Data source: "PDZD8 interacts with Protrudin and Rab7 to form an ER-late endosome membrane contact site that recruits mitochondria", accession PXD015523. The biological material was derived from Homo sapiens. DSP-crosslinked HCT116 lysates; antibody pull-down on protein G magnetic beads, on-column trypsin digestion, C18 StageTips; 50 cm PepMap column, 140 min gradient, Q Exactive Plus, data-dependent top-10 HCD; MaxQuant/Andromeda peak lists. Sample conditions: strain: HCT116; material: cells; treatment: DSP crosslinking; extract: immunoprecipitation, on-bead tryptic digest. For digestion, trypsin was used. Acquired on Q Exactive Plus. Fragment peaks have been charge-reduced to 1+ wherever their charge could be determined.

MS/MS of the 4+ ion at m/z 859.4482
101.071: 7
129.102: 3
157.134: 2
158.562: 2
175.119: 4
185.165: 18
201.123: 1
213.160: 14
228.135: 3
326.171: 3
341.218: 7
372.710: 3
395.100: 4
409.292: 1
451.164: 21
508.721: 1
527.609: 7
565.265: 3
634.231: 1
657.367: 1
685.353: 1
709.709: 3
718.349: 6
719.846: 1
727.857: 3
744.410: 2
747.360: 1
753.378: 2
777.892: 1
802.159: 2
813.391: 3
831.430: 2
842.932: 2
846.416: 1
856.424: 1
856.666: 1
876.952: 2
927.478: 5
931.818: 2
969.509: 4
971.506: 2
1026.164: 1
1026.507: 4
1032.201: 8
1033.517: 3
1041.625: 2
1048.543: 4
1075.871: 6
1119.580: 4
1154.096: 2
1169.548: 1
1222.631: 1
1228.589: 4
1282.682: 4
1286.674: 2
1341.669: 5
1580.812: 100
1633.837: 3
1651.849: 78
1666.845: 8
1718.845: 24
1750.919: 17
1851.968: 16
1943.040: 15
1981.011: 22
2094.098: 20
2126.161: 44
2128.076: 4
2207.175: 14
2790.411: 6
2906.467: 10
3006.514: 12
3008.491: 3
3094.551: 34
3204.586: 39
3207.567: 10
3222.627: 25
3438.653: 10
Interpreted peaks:
- 1580.812: y15
- 1651.849: y16
- 3204.586: y31-H2O
- 3094.551: y30
- 3222.627: y31
- 1981.011: y19
- 2094.098: y20
- 185.165: a2
- 1750.919: y17
- 1851.968: y18
- 213.160: b2
- 2207.175: y21
- 2906.467: y28
- 1032.201: y30³⁺
- 1666.845: b16-H2O
- 341.218: b3
- 101.071: imm Q
- 527.609: y15³⁺
- 1341.669: b13
- 175.119: y1
- 1282.682: y12
- 1228.589: b12
- 565.265: b11²⁺
- 228.135: VQ internal
- 372.710: y6²⁺
- 1633.837: y16-H2O
- 842.932: b16²⁺
- 744.410: y6
- 201.123: TV internal
Interpretation: LVQSTDGYAGHVIIETVAPNSPAAIADLQRGDR
Probability correct: 90%
Monoisotopic mass: 3433.7590 Da | Mass error: +1.4 ppm | Bond coverage: 14 of 32 | Measured neutral mass: 3433.764 Da | Order not shown by the fragments: L1-V2, S4-T5, D6-H11, P19-S21, P22-D27, L28-D32